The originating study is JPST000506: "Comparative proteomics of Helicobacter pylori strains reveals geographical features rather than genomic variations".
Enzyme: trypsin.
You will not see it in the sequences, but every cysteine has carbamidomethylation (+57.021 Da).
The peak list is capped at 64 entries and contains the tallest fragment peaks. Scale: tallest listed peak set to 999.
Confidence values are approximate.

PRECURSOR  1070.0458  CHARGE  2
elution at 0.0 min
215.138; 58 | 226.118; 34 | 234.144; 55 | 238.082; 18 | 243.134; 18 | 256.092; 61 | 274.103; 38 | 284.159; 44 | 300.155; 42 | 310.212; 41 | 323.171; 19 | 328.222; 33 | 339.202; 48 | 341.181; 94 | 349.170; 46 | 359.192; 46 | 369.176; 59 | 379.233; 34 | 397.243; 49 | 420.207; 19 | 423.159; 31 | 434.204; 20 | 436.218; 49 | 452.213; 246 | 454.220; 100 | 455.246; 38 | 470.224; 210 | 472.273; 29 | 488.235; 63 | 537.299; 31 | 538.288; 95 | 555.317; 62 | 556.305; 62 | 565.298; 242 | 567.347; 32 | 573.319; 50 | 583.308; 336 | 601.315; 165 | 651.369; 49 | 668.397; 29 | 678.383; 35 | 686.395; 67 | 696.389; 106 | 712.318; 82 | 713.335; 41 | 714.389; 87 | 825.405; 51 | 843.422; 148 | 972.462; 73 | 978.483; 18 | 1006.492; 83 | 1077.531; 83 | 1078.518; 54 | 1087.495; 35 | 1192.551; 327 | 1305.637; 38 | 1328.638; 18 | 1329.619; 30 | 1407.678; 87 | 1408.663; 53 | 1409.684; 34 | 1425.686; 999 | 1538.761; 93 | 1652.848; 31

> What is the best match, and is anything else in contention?
EGSLTLIPGALDFLEYAN[Deamidated]SK - very high, 99%

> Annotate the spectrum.
215.138 internal LT
226.118 internal PGA
234.144 y2+
243.134 internal LE
256.092 b3-H2O+
274.103 b3+
300.155 internal ALD
310.212 internal LTL-H2O
328.222 internal LTL
339.202 internal IPGA
349.170 y3+
359.192 internal GSLT
369.176 b4-H2O+
420.207 y4+
470.224 b5-H2O+
488.235 b5+
573.319 a6+
583.308 b6-H2O+
601.315 b6+
696.389 b7-H2O+
712.318 y6+
713.335 y13++
714.389 b7+
825.405 y7+
972.462 y8+
1087.495 y9+
1328.638 y12+
1407.678 y13-H2O+
1408.663 y13-NH3+
1425.686 y13+
1538.761 y14+

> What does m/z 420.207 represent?
The ion observed at m/z 420.207 is y4+. It represents the last 4 residues (ANSK), charge 1+.

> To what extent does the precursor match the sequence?
The error is -0.6 ppm, given a calculated m/z of 1070.0464.

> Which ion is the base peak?
The ion observed at m/z 1425.686 is y13+. It represents the last 13 residues (PGALDFLEYANSK), charge 1+.

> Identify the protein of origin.
5'-nucleotidase, lipoprotein e(P4) family (RGC63_07010, A0A293V141, Helicobacter pylori), residues 106 to 125 (not unique: other genes encoding it, 27).